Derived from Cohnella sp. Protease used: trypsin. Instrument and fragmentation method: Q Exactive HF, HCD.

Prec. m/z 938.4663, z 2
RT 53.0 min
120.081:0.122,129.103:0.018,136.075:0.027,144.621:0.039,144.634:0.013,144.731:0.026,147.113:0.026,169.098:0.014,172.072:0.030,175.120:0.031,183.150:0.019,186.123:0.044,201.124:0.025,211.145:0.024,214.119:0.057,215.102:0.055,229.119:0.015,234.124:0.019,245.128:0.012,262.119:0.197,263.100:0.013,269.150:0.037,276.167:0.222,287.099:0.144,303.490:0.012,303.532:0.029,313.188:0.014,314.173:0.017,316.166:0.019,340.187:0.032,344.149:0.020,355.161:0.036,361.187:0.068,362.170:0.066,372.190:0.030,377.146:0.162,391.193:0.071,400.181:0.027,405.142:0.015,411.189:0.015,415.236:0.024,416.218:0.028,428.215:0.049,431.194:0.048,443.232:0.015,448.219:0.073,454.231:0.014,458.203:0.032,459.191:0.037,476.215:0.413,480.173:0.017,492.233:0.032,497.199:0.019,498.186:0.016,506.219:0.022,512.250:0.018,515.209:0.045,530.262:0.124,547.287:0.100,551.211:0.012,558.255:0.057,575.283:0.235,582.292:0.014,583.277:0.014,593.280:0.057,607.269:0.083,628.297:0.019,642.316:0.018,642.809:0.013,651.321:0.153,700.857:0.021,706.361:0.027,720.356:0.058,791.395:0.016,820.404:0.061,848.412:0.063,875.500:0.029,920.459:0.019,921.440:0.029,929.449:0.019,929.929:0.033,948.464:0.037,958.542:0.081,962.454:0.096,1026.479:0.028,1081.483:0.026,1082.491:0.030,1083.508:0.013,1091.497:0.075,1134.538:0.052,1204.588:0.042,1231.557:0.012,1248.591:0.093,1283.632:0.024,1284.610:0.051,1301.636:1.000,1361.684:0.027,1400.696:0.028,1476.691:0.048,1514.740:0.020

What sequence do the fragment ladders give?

The uncharged mass of the precursor at m/z 938.4663 (2+) is 1874.918 Da.

Here is the y series, read from the C-terminus and starting from water plus a proton (19.018):
y1 175.120: +156.102 = R
y2 276.167: +101.047 = T
y3 391.193: +115.026 = D
y4 506.219: +115.026 = D
y5 607.269: +101.050 = T
y6 720.356: +113.087 = L/I
y7 791.395: +71.039 = A
y8 848.412: +57.017 = G
y9 962.454: +114.042 = N
y10 1091.497: +129.043 = E
y11 1204.588: +113.091 = L/I
y12 1301.636: +97.048 = P
y13 1400.696: +99.060 = V
y14 1514.740: +114.044 = N
How far from the last y ion to MH+? 361.19 = a gap, left open

b series, reading in from the N-terminus, initial value a proton (1.007):
b2 215.102: +214.095 = possibly D + V
b3 362.170: +147.068 = F
b4 476.215: +114.045 = N
b5 575.283: +99.068 = V

Combined: [214.095]FNVPLENGALTDDTR. These steps give only the mass of each gap. Any L could be I.

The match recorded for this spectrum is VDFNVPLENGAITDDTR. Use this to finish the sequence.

214.095: VD, 214.095 by calculation
The peptide's calculated mass is 1874.901 Da.

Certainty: 0.99
Matched peaks:
mz,ion
120.08,Imm-F
172.07,int. NG
175.12,y_1
183.15,int. PL-CO
186.12,int. NV-CO
211.15,int. PL
214.12,int. NV
215.10,b_2
234.12,int. FN-CO
262.12,int. FN
276.17,y_2
340.19,int. PLE
361.19,int. FNV
362.17,b_3
377.15,int. DFN
391.19,y_3
448.22,a_4
454.23,int. PLEN
458.20,b_4-H2O
459.19,b_4-NH3
476.22,b_4
506.22,y_4
547.29,a_5
558.26,b_5-NH3
575.28,b_5
582.29,int. PLENGA
607.27,y_5
642.32,y_12-H2O²⁺
642.81,y_12-NH3²⁺
651.32,y_12²⁺
700.86,y_13²⁺
720.36,y_6
791.40,y_7
848.41,y_8
929.45,precursor-H2O²⁺
962.45,y_9
1091.50,y_10
1204.59,y_11
1283.63,y_12-H2O
1284.61,y_12-NH3
1301.64,y_12
1400.70,y_13
1514.74,y_14